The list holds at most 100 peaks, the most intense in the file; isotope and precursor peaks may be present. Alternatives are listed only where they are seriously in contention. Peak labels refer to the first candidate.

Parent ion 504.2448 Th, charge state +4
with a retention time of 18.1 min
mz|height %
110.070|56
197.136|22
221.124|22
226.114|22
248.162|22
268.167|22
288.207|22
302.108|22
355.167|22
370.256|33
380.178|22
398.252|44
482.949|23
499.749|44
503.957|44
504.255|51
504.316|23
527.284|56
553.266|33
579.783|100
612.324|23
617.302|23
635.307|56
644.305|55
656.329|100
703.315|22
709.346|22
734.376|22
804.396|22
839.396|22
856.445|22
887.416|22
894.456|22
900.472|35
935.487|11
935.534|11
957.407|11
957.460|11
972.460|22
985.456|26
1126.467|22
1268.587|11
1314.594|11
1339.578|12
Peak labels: 900.472 = y8; 579.783 = y10^2 +EE; 644.305 = y11^2 +E; 398.252 = b3 +RQL; 656.329 = b5 +EE; 985.456 = b8 +AEE; 839.396 = b7-17; 370.256 = a3; 957.460 = a8; 499.749 = precursor-18^4
Peptide candidates:
1) RQLEEAEEEAQRANANR (0.90)
Mods: none
Molecular formula: C79H132N30O32
Error: -6.1 ppm
Share of listed intensity explained: 36%
Bond coverage: 6 of 16
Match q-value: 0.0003
Measured neutral mass: 2012.950 Da

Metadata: The sample was sourced from Cyprinus carpio. Experimental condition: material: skin mucus; treatment: Ichthyophthirius multifiliis exposure by cohabitation; time: 1 day post-exposure; group: exposed 1 day. The digestion used trypsin. For these measurements the instrument was TripleTOF 5600.